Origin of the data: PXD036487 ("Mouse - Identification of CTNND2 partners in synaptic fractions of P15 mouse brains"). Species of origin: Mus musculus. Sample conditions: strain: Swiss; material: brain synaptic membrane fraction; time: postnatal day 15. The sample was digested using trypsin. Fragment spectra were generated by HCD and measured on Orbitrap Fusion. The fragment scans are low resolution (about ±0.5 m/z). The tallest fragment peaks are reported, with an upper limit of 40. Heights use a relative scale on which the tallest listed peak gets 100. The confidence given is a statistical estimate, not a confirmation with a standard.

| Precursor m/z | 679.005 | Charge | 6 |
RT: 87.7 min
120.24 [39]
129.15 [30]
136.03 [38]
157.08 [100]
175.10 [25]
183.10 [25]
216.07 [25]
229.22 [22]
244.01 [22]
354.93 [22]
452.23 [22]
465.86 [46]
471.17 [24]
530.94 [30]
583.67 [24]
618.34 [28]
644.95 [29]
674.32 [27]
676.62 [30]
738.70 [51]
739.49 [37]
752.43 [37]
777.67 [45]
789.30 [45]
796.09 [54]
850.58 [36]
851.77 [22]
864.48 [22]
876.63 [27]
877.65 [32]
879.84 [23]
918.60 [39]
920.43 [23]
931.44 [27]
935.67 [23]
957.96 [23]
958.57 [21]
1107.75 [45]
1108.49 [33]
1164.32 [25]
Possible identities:
  YRQENQEAVGGFFSQ[+0.9840]IGELYVVHHLWAYKDLQSR (long shot, 10%)
  YR[+0.9840]QENQEAVGGFFSQIGELYVVHHLWAYKDLQSR (long shot, 5%)
  YRQENQ[+0.9840]EAVGGFFSQIGELYVVHHLWAYKDLQSR (long shot, 5%)
  YRQEN[+0.9840]QEAVGGFFSQIGELYVVHHLWAYKDLQSR (long shot, 5%)
Precursor neutral mass: 4067.986 Da
Peak labels, taking the likeliest candidate: 175.10 = y1; 618.34 = y5; 583.67 = y9(2+); 777.67 = y12(2+); 876.63 = y14(2+); 957.96 = y15(2+); 1107.75 = y18(2+); 738.70 = y18(3+); 1164.32 = y19(2+); 1108.49 = b28(3+); 157.08 = y1-18; 674.32 = b5-17; 931.44 = b7-17; 920.43 = a7; 120.24 = F immonium; 136.03 = Y immonium